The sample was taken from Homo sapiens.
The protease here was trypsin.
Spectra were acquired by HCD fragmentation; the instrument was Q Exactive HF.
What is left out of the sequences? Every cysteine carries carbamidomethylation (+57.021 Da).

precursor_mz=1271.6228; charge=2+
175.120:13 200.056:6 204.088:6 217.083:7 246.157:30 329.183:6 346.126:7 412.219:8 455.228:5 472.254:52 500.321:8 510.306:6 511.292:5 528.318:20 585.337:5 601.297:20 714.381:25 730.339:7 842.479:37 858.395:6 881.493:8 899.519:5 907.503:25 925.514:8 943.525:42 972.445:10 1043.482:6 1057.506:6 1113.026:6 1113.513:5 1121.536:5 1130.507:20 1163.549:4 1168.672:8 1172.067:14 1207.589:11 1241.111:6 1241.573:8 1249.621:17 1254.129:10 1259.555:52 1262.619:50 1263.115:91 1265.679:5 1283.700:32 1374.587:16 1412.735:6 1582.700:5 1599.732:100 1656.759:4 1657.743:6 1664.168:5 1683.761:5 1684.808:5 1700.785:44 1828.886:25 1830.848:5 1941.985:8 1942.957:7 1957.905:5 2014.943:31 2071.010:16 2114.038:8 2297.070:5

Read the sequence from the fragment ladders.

Neutral precursor mass: 2541.231 Da, from m/z 1271.6228 at charge 2+.

The y ions, taken from the C-terminus, build up from water plus a proton (19.018):
y1 175.120: +156.102 = R
y2 246.157: +71.037 = A
y4 472.254: +226.097 = a gap consistent with E + P
y5 601.297: +129.043 = E
y6 730.339: +129.042 = E
y7 858.395: +128.056 = Q
y8 972.445: +114.050 = N
y9 1043.482: +71.037 = A
y10 1130.507: +87.025 = S
y11 1259.555: +129.048 = E
y12 1374.587: +115.032 = D
y14 1599.732: +225.145 = a gap consistent with K + P
y15 1700.785: +101.053 = T
y16 1828.886: +128.101 = K
y18 2014.943: +186.057 = a gap consistent with A + D, or E + G
From the final y ion to the whole peptide (MH+): 527.30 = a gap (residues unknown)

Stepping through the b ions from the N-terminus, beginning from a proton (1.007):
b? 528.318: +527.311 = a gap (residues unknown)
b? 585.337: +57.019 = G
b? 714.381: +129.044 = E
b? 842.479: +128.098 = K
b? 943.525: +101.046 = T
b? 1168.672: +225.147 = a gap consistent with K + P
b? 1283.700: +115.028 = D
b? 1412.735: +129.035 = E
b? 2071.010: +658.275 = a gap (residues unknown)

Reading, N- to C-terminus: [527.311]GEKT[225.147]DESANQEE[226.097]AR (unresolved stretches are given as masses).

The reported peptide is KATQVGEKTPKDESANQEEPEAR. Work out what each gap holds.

527.311 Da is KATQV, whose residues add up to 527.307.
225.147 Da is PK, whose residues add up to 225.148.
226.097 Da is PE, whose residues add up to 226.095.
Whole peptide: calculated 2541.231 Da, measured 2541.231.

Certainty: 0.99
Identified fragments: {"175.120": "y(1)", "217.083": "int ES", "246.157": "y(2)", "329.183": "int TQV", "412.219": "b(4)-NH3", "455.228": "y(4)-NH3", "472.254": "y(4)", "500.321": "a(5)", "510.306": "b(5)-H2O", "511.292": "b(5)-NH3", "528.318": "b(5)", "585.337": "b(6)", "601.297": "y(5)", "714.381": "b(7)", "730.339": "y(6)", "842.479": "b(8)", "858.395": "y(7)", "925.514": "b(9)-H2O", "943.525": "b(9)", "972.445": "y(8)", "1043.482": "y(9)", "1057.506": "y(19)^2", "1113.026": "y(20)-NH3^2", "1121.536": "y(20)^2", "1130.507": "y(10)", "1163.549": "y(21)-NH3^2", "1168.672": "b(11)", "1172.067": "y(21)^2", "1207.589": "y(22)^2", "1259.555": "y(11)", "1262.619": "precursor-H2O^2", "1263.115": "precursor-NH3^2", "1265.679": "b(12)-H2O", "1283.700": "b(12)", "1374.587": "y(12)", "1412.735": "b(13)", "1582.700": "y(14)-NH3", "1599.732": "y(14)", "1683.761": "y(15)-NH3", "1700.785": "y(15)", "1828.886": "y(16)", "1941.985": "b(18)", "1957.905": "y(17)", "2014.943": "y(18)", "2071.010": "b(19)", "2114.038": "y(19)", "2297.070": "b(21)"}